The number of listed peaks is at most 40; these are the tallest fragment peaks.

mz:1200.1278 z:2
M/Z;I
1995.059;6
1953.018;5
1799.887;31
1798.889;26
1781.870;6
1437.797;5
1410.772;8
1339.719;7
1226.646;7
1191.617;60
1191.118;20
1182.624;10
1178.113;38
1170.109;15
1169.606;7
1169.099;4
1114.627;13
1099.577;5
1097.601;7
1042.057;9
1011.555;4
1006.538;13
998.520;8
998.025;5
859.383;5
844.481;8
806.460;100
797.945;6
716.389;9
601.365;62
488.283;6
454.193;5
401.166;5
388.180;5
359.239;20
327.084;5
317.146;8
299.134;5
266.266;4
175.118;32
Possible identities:
1. TTNAPTSDALALENRKDLEAIR (very strong)
Modified residues: none; Theoretical neutral mass: 2398.2452 Da; Backbone bonds with an ion: 11 of 21; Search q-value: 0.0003; Protein match: Outer membrane efflux protein (Fjoh_4902, A5FA64); Residues: 242-263; Taxon: Flavobacterium johnsoniae; Observed mass: 2398.241 Da; Residues the ladder does not order: T1-N3, P5-D8, L10-E13, N14-R15, A20-I21
Peak assignments: 175.12 -> y1; 299.13 -> b3-H2O; 317.15 -> b3; 359.24 -> y3; 388.18 -> b4; 401.17 -> internal PTSD; 488.28 -> y4; 601.37 -> y5; 716.39 -> y6; 797.95 -> y14-NH3^2+; 806.46 -> y14^2+; 844.48 -> y7; 859.38 -> b9; 998.03 -> y18-NH3^2+; 998.52 -> y18-NH3^2+ M+1; 1006.54 -> y18^2+; 1042.06 -> y19^2+; 1097.60 -> y9-NH3; 1114.63 -> y9; 1191.12 -> precursor-H2O^2+; 1191.62 -> precursor-NH3^2+; 1226.65 -> y10-NH3; 1339.72 -> y11-NH3; 1410.77 -> y12-NH3; 1781.87 -> b17-NH3; 1798.89 -> b17; 1799.89 -> b17 M+1; 1995.06 -> y18-NH3

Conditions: Sampled organism(s): Flavobacterium johnsoniae UW101. Conditions of this sample: strain: UW101; extract: SDS-PAGE gel bands, trypsin digest. The protease here was trypsin. Data acquired on Orbitrap Fusion Lumos.